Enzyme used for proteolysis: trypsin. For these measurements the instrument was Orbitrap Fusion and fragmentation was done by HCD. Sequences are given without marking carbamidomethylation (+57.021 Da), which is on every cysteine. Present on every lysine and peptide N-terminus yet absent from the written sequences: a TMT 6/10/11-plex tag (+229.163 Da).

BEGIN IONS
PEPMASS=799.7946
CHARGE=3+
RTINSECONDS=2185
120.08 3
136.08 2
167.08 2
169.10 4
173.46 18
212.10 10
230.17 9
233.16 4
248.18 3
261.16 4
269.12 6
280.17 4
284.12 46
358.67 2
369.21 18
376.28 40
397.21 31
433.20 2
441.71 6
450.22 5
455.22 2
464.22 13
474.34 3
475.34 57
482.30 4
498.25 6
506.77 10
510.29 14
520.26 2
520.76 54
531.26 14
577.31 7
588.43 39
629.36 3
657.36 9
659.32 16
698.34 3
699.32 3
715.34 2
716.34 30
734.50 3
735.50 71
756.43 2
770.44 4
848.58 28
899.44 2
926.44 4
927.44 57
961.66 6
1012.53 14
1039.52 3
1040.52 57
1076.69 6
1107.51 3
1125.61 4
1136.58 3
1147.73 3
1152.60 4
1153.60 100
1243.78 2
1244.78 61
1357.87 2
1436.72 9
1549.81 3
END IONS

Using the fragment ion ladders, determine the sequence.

Precursor: m/z 799.7946; charge: 3+; neutral mass: 2396.362 Da.

y fragments, read from the C-terminus, starting with one water and one proton (19.018):
y1 376.28: +357.26 = K(+229.16)
y2 475.34: +99.06 = V
y3 588.43: +113.09 = L/I
y4 735.50: +147.07 = F
y5 848.58: +113.08 = L/I
y6 961.66: +113.08 = L/I
y7 1076.69: +115.03 = D
y8 1147.73: +71.04 = A
y9 1244.78: +97.05 = P
y10 1357.87: +113.09 = L/I
Subtract the last y ion from the whole peptide (MH+): 1039.50 = an unassigned stretch

With a proton (1.007) as the starting point, the b ladder from the N-terminus reads:
b ion 531.26: +530.25 = perhaps D + W, after taking off the terminal +229.16 (order unknown)
b ion 659.32: +128.06 = Q
b ion 716.34: +57.02 = G
b ion 927.44: +211.10 = perhaps N + P (order unknown)
b ion 1040.52: +113.08 = L/I
b ion 1153.60: +113.08 = L/I
b ion 1436.72: +283.12 = perhaps P + W (order unknown)
b ion 1549.81: +113.09 = L/I

Result: (530.25 Da)QG(211.10 Da)LLPADLLFLVK, incomplete where a mass is shown. Any L could be I.

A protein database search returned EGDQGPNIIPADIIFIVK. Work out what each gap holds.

530.25: (tmt)-EGD, 530.254 by calculation
211.10: PN, 211.096 by calculation
Its calculated mass is 2396.372 Da, and the precursor gives 2396.362.

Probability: 99%
Marked peaks: 120.08 -> F immonium | 169.10 -> int PA | 212.10 -> int PN | 230.17 -> cleaved tag | 233.16 -> int IF-28 | 261.16 -> int IF | 269.12 -> int GPN | 284.12 -> int PAD | 376.28 -> y_1 | 397.21 -> int IPAD | 475.34 -> y_2 | 510.29 -> int PADII | 531.26 -> b_3 | 588.43 -> y_3 | 657.36 -> int PADIIF | 659.32 -> b_4 | 698.34 -> b_5-18 | 699.32 -> b_5-17 | 716.34 -> b_5 | 735.50 -> y_4 | 848.58 -> y_5 | 899.44 -> a_7 | 927.44 -> b_7 | 961.66 -> y_6 | 1012.53 -> a_8 | 1040.52 -> b_8 | 1076.69 -> y_7 | 1125.61 -> a_9 | 1136.58 -> b_9-17 | 1147.73 -> y_8 | 1153.60 -> b_9 | 1244.78 -> y_9 | 1357.87 -> y_10 | 1436.72 -> b_12 | 1549.81 -> b_13